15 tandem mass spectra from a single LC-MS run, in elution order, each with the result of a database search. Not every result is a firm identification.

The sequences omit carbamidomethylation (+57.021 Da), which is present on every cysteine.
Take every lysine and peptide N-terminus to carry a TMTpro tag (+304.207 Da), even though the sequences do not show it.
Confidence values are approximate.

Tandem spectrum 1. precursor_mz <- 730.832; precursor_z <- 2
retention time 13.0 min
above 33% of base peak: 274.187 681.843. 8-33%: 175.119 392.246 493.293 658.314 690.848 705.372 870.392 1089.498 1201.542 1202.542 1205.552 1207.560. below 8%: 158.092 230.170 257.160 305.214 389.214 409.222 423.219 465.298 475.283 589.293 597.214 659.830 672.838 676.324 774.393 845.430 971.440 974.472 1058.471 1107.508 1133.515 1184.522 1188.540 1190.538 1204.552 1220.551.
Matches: {"STPDS[Phospho]AEDVR": "99%"}
From protein: Alpha-2-HS-glycoprotein (Ahsg, P29699)
Location: 134-143
Order taken from the database: P3-D4, A6-E7
Marked peaks:
m/z 158.092: y1-NH3
m/z 175.119: y1
m/z 257.160: y2-NH3
m/z 274.187: y2
m/z 305.214: intact tag
m/z 389.214: y3
m/z 392.246: b1
m/z 465.298: a2
m/z 475.283: b2-H2O
m/z 493.293: b2
m/z 589.293: y5
m/z 658.314: y6-H3PO4
m/z 681.843: precursor-H3PO4(2+)
m/z 705.372: b4
m/z 774.393: b5-H3PO4
m/z 845.430: b6-H3PO4
m/z 870.392: y8-H3PO4
m/z 971.440: y9-H3PO4
m/z 974.472: b7-H3PO4
m/z 1089.498: b8-H3PO4

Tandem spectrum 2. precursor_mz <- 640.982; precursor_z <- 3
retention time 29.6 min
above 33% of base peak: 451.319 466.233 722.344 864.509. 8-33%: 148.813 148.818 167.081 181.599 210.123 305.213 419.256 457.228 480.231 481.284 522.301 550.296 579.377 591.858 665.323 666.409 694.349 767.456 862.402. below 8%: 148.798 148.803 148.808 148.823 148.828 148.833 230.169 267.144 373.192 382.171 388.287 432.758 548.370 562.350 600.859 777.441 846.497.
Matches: {"GGMN[Deamidated]GAS[Phospho]PPTSQK": "90%"}
From protein: Myomesin-1 (Myom1, Q62234)
Location: 839-851
Order taken from the database: G1-G2, A6-S7
Marked peaks:
m/z 305.213: intact tag
m/z 419.256: b2
m/z 432.758: y5(2+)
m/z 451.319: y1
m/z 481.284: y6(2+)
m/z 522.301: a3
m/z 550.296: b3
m/z 562.350: y2-NH3
m/z 579.377: y2
m/z 665.323: b4
m/z 666.409: y3
m/z 694.349: a5
m/z 722.344: b5
m/z 767.456: y4
m/z 846.497: y5-H2O
m/z 862.402: b7-H3PO4
m/z 864.509: y5

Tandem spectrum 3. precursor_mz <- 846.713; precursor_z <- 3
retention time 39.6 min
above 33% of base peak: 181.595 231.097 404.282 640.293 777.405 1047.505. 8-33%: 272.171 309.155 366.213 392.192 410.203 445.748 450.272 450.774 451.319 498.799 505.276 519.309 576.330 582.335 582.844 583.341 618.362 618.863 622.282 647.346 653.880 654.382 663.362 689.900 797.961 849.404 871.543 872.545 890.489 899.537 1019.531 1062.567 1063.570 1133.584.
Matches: {"VDGSNLEGGSQQGPST[Phospho]PPNTPD": "50%", "VDGSNLEGGSQQGPS[Phospho]TPPNTPD": "25%", "VDGSNLEGGS[Phospho]QQGPSTPPNTPD": "10%"}
The site of the modification is ambiguous.
From protein: Myozenin-2 (Myoz2, Q9JJW5)
Location: 92-113
Marked peaks (first sequence):
m/z 231.097: y2
m/z 309.155: PPN internal
m/z 404.282: b1
m/z 410.203: PPNT internal
m/z 519.309: b2
m/z 576.330: b3
m/z 622.282: y6-H2O
m/z 640.293: y6
m/z 663.362: b4
m/z 777.405: b5
m/z 890.489: b6
m/z 1019.531: b7
m/z 1133.584: b9

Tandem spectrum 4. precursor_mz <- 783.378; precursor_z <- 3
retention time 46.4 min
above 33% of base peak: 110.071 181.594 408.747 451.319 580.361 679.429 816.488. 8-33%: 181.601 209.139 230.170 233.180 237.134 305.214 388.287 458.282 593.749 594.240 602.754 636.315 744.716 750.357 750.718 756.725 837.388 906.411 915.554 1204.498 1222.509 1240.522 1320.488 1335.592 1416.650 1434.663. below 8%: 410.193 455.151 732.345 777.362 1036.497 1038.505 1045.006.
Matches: {"SEN[Deamidated]NS[Phospho]SNSDIVHVEK": "75%"}
Marked peaks:
m/z 110.071: imm(H)
m/z 209.139: VH-CO internal
m/z 237.134: VH internal
m/z 305.214: intact tag
m/z 408.747: y4(2+)
m/z 451.319: y1
m/z 458.282: y5(2+)
m/z 580.361: y2
m/z 636.315: b3
m/z 679.429: y3
m/z 732.345: b4-H2O
m/z 750.357: b4
m/z 750.718: precursor-H3PO4(3+)
m/z 816.488: y4
m/z 906.411: b6-H3PO4
m/z 915.554: y5
m/z 1222.509: b9-H3PO4
m/z 1320.488: b9
m/z 1335.592: b10-H3PO4
m/z 1434.663: b11-H3PO4

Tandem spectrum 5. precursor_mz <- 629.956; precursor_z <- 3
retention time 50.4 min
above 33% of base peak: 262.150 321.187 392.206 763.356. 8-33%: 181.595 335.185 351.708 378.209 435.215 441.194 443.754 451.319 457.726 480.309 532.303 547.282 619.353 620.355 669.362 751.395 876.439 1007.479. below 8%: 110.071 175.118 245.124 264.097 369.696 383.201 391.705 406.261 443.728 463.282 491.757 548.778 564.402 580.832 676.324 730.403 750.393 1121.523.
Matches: {"TGS[Phospho]HNMLSEVAN[Deamidated]SR": "90%"}
From protein: Protein phosphatase 1 regulatory subunit 12B (Ppp1r12b, Q8BG95)
Location: 444-457
Order taken from the database: S3-H4, V10-N12
Marked peaks:
m/z 110.071: imm(H)
m/z 175.118: y1
m/z 245.124: y2-NH3
m/z 262.150: y2
m/z 335.185: b4-H3PO4(2+)
m/z 392.206: b5-H3PO4(2+)
m/z 406.261: b1
m/z 441.194: b5(2+)
m/z 457.726: b6-H3PO4(2+)
m/z 463.282: b2
m/z 532.303: b3-H3PO4
m/z 547.282: y5
m/z 669.362: b4-H3PO4
m/z 676.324: y6
m/z 763.356: y7
m/z 876.439: y8
m/z 1007.479: y9
m/z 1121.523: y10

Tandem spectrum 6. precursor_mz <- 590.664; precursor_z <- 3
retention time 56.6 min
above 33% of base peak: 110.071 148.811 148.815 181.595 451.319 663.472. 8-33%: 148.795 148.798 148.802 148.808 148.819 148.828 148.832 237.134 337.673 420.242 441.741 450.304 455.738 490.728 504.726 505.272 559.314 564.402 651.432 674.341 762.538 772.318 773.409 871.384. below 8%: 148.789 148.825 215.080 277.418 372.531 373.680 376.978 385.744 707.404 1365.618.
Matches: {"S[Phospho]GQDVHVVLK": "99%"}
From protein: NSFL1 cofactor p47 (Nsfl1c, Q9CZ44)
Location: 176-185
Order taken from the database: S1-D4
Marked peaks:
m/z 110.071: imm(H)
m/z 237.134: VH internal
m/z 450.304: y5(2+)
m/z 451.319: y1
m/z 455.738: b6-H3PO4(2+)
m/z 504.726: b6(2+)
m/z 505.272: b7-H3PO4(2+)
m/z 559.314: b3-H3PO4
m/z 564.402: y2
m/z 663.472: y3
m/z 674.341: b4-H3PO4
m/z 762.538: y4
m/z 772.318: b4
m/z 773.409: b5-H3PO4
m/z 871.384: b5

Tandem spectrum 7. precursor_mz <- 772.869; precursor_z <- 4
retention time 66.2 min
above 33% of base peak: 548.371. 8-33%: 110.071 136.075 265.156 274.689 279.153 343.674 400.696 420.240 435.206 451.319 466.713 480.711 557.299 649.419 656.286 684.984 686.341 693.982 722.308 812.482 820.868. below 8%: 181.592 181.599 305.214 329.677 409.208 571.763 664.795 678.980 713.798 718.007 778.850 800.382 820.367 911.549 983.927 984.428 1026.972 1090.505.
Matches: {"DHENCIS[Phospho]GEDITHN[Deamidated]GIVYTPK": "90%"}
From protein: Pregnancy zone protein (Pzp, Q61838)
Location: 638-658
Order taken from the database: I6-I16
Marked peaks:
m/z 110.071: imm(H)
m/z 136.075: imm(Y)
m/z 274.689: y2(2+)
m/z 279.153: b2(2+)
m/z 305.214: intact tag
m/z 343.674: b3(2+)
m/z 400.696: b4(2+)
m/z 420.240: b1
m/z 451.319: y1
m/z 480.711: b5(2+)
m/z 548.371: y2
m/z 557.299: b2
m/z 571.763: b7-H3PO4(2+)
m/z 649.419: y3
m/z 664.795: b9-H3PO4(2+)
m/z 686.341: b3
m/z 722.308: b10-H3PO4(2+)
m/z 778.850: b11-H3PO4(2+)
m/z 800.382: b4
m/z 812.482: y4
m/z 911.549: y5
m/z 983.927: b15-H3PO4(2+)
m/z 984.428: b15-H3PO4(2+) 13C

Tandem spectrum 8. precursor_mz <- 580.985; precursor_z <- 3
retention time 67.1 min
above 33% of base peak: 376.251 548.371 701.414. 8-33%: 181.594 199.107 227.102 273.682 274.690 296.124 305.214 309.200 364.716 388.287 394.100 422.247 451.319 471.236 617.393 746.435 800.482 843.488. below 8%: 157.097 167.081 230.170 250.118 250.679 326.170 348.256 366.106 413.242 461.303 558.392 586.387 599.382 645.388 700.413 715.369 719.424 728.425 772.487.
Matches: {"APLDVPES[Phospho]PK": "99%"}
From protein: Trafficking protein particle complex subunit 12 (Trappc12, Q8K2L8)
Location: 331-340
Order taken from the database: P2-L3, P6-E7
Marked peaks:
m/z 199.107: PE-CO internal
m/z 227.102: PE internal
m/z 274.690: y2(2+)
m/z 305.214: intact tag
m/z 309.200: y3-H3PO4(2+)
m/z 326.170: PLD internal
m/z 348.256: a1
m/z 376.251: b1
m/z 394.100: PES[Phospho] internal
m/z 422.247: y5-H3PO4(2+)
m/z 451.319: y1
m/z 471.236: y5(2+)
m/z 548.371: y2
m/z 558.392: a3
m/z 586.387: b3
m/z 617.393: y3-H3PO4
m/z 701.414: b4
m/z 715.369: y3
m/z 746.435: y4-H3PO4
m/z 772.487: a5
m/z 800.482: b5
m/z 843.488: y5-H3PO4

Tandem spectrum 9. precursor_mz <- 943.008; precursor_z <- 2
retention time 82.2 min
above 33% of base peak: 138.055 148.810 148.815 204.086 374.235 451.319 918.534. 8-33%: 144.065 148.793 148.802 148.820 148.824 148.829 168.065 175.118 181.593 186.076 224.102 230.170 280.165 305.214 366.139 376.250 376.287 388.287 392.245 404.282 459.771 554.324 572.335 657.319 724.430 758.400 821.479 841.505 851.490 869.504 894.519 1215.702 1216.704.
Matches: {"SPT[Phospho]PSLPPSWK": "75%", "S[Phospho]PTPSLPPSWK": "20%"}
The site of the modification is ambiguous.
From protein: Synaptopodin 2-like protein (Synpo2l, Q8BWB1)
Location: 789-799
Marked peaks (first sequence):
m/z 305.214: intact tag
m/z 392.245: b1
m/z 451.319: y1
m/z 459.771: y5(2+)
m/z 572.335: b3-H3PO4
m/z 724.430: y3
m/z 821.479: y4
m/z 869.504: b6-H3PO4
m/z 918.534: y5
m/z 1215.702: y8

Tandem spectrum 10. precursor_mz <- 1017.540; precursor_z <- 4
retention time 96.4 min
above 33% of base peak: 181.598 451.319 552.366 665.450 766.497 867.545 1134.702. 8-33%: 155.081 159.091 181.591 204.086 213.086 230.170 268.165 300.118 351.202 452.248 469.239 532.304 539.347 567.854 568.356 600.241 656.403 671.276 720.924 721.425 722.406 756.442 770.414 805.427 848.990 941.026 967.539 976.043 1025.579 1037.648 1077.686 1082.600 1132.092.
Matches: {"S[Phospho]ASIKPHEAPSPSAVNPDSWNAPGLTTLTK isolated at M+1": "50%", "SAS[Phospho]IKPHEAPSPSAVNPDSWNAPGLTTLTK isolated at M+1": "45%"}
The site of the modification is ambiguous.
From protein: cGMP-inhibited 3',5'-cyclic phosphodiesterase 3A (Pde3a, Q9Z0X4)
Location: 460-489
Marked peaks (first sequence):
m/z 155.081: PG internal
m/z 159.091: imm(W)
m/z 213.086: PD internal
m/z 268.165: PGL internal
m/z 300.118: PDS internal
m/z 451.319: y1
m/z 469.239: PSAVN internal
m/z 532.304: b3-H3PO4
m/z 539.347: b5-H3PO4(2+)
m/z 552.366: y2
m/z 567.854: y8(2+)
m/z 568.356: y8(2+) 13C
m/z 600.241: PDSWN internal
m/z 656.403: b7-H3PO4(2+)
m/z 665.450: y3
m/z 671.276: PDSWNA internal
m/z 720.924: b8-H3PO4(2+)
m/z 721.425: b8-H3PO4(2+) 13C
m/z 756.442: b9-H3PO4(2+)
m/z 766.497: y4
m/z 805.427: b9(2+)
m/z 867.545: y5
m/z 976.043: b14-H3PO4(2+)
m/z 1025.579: b15-H3PO4(2+)
m/z 1037.648: y7
m/z 1077.686: b5-H3PO4
m/z 1082.600: b16-H3PO4(2+)
m/z 1134.702: y8

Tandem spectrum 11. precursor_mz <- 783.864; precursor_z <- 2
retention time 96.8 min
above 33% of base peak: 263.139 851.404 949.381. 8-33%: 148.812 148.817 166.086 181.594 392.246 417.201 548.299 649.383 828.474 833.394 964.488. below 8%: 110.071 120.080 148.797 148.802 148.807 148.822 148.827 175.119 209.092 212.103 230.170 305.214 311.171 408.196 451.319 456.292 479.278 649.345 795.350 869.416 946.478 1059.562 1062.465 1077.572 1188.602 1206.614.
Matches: {"SSS[Phospho]TSDILEPF": "60%", "SSSTS[Phospho]DILEPF": "20%", "SSST[Phospho]SDILEPF": "15%"}
The site of the modification is ambiguous.
From protein: Ral GTPase-activating protein subunit alpha-1 (Ralgapa1, Q6GYP7)
Location: 794-804
Marked peaks (first sequence):
m/z 120.080: imm(F)
m/z 166.086: y1
m/z 263.139: y2
m/z 305.214: intact tag
m/z 392.246: b1
m/z 479.278: b2
m/z 548.299: b3-H3PO4
m/z 649.345: b4-H3PO4
m/z 851.404: b6-H3PO4
m/z 949.381: b6
m/z 964.488: b7-H3PO4
m/z 1062.465: b7
m/z 1077.572: b8-H3PO4
m/z 1206.614: b9-H3PO4

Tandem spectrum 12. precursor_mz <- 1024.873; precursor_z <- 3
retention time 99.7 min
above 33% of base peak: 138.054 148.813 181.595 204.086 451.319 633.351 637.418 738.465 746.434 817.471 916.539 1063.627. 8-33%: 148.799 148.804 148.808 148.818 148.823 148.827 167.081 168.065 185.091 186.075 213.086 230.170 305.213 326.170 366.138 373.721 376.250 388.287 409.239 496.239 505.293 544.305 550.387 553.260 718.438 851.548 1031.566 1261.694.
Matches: {"AEQLAVNGASLGPSIS[Phospho]EPDLTSVK isolated at M+1": "45%", "AEQLAVNGAS[Phospho]LGPSISEPDLTSVK isolated at M+1": "20%", "AEQLAVN[Deamidated]GASLGPS[Phospho]ISEPDLTSVK": "20%", "AEQLAVNGASLGPS[Phospho]ISEPDLTSVK isolated at M+1": "10%"}
From protein: Tyrosine-protein phosphatase non-receptor type 14 (Ptpn14, Q62130)
Location: 796-819
Marked peaks (first sequence):
m/z 167.081: PS-H2O internal
m/z 185.091: PS internal
m/z 213.086: PD internal
m/z 305.213: intact tag
m/z 326.170: PDL internal
m/z 376.250: b1
m/z 451.319: y1
m/z 505.293: b2
m/z 550.387: y2
m/z 633.351: b3
m/z 637.418: y3
m/z 718.438: a4
m/z 738.465: y4
m/z 746.434: b4
m/z 817.471: b5
m/z 851.548: y5
m/z 916.539: b6
m/z 1063.627: y7
m/z 1261.694: y9-H3PO4

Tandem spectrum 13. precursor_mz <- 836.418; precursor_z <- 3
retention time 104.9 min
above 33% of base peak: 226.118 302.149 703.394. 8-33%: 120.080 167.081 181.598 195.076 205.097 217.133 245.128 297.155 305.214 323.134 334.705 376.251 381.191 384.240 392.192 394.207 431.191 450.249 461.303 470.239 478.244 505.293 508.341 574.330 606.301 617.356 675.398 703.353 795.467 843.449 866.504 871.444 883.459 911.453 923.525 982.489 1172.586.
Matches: {"GVSS[Phospho]PVAGPAQPPPWPQPAPW": "80%", "GVS[Phospho]SPVAGPAQPPPWPQPAPW": "5%"}
The site of the modification is ambiguous.
From protein: Synaptopodin-2 (Synpo2, Q91YE8)
Location: 627-647
Marked peaks (first sequence):
m/z 205.097: y1
m/z 226.118: AGP internal
m/z 297.155: PAQ internal
m/z 302.149: y2
m/z 305.214: intact tag
m/z 381.191: PPW internal
m/z 394.207: PAQP internal
m/z 461.303: b2
m/z 470.239: y4
m/z 478.244: PPPW internal
m/z 606.301: PPWPQ internal
m/z 617.356: b4-H3PO4
m/z 703.353: PPPWPQ internal
m/z 883.459: a6
m/z 911.453: b6
m/z 982.489: b7
m/z 1172.586: y10

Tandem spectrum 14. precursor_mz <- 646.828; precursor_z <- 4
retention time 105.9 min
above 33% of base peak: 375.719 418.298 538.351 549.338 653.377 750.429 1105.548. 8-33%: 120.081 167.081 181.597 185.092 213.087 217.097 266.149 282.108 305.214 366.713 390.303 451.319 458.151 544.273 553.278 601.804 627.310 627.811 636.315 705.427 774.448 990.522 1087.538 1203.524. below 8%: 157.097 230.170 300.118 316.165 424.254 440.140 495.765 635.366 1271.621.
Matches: {"IMVGS[Phospho]TDDPSVFSLPDSK isolated at M+1": "75%", "IMVGST[Phospho]DDPSVFSLPDSK isolated at M+1": "25%"}
The site of the modification is ambiguous.
From protein: 5'-AMP-activated protein kinase subunit beta-2 (Prkab2, Q6PAM0)
Location: 34-51
Marked peaks (first sequence):
m/z 120.081: imm(F)
m/z 157.097: VG internal
m/z 167.081: PS-H2O internal
m/z 185.092: PS internal
m/z 213.087: DP internal
m/z 282.108: DPS-H2O internal
m/z 300.118: DPS internal
m/z 305.214: intact tag
m/z 366.713: y4-H2O(2+)
m/z 375.719: y4(2+)
m/z 390.303: a1
m/z 418.298: b1
m/z 451.319: y1
m/z 538.351: y2
m/z 549.338: b2
m/z 635.366: y3-H2O
m/z 653.377: y3
m/z 705.427: b4
m/z 750.429: y4
m/z 774.448: b5-H3PO4
m/z 990.522: b7-H3PO4
m/z 1105.548: b8-H3PO4
m/z 1203.524: b8

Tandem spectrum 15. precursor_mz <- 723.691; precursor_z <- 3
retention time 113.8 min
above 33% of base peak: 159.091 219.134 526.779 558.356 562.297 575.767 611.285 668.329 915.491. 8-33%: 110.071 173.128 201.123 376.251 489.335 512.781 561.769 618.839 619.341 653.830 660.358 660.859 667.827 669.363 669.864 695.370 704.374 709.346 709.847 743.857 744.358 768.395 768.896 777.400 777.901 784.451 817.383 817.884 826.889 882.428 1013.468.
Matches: {"ALS[Phospho]PEMHAITSEWISL": "99%"}
From protein: Sorbin and SH3 domain containing 1 (Sorbs1, A0A5F8MPJ2)
Location: 880-895
Order taken from the database: S3-E5, T10-I14, S15-L16
Marked peaks:
m/z 110.071: imm(H)
m/z 159.091: imm(W)
m/z 201.123: y2-H2O
m/z 219.134: y2
m/z 376.251: b1
m/z 489.335: b2
m/z 526.779: b7-H3PO4(2+)
m/z 558.356: b3-H3PO4
m/z 562.297: b8-H3PO4(2+)
m/z 575.767: b7(2+)
m/z 611.285: b8(2+)
m/z 618.839: b9-H3PO4(2+)
m/z 619.341: b9-H3PO4(2+) 13C
m/z 667.827: b9(2+)
m/z 668.329: b9(2+) 13C
m/z 669.363: b10-H3PO4(2+)
m/z 669.864: b10-H3PO4(2+) 13C
m/z 709.346: b10-H2O(2+)
m/z 709.847: b10-H2O(2+) 13C
m/z 777.400: b12-H3PO4(2+)
m/z 784.451: b5-H3PO4
m/z 817.383: b12-H2O(2+)
m/z 817.884: b12-H2O(2+) 13C
m/z 882.428: b5
m/z 915.491: b6-H3PO4
m/z 1013.468: b6

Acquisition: Material from Mus musculus was analysed. Digest: trypsin. For these spectra the fragmentation method was HCD.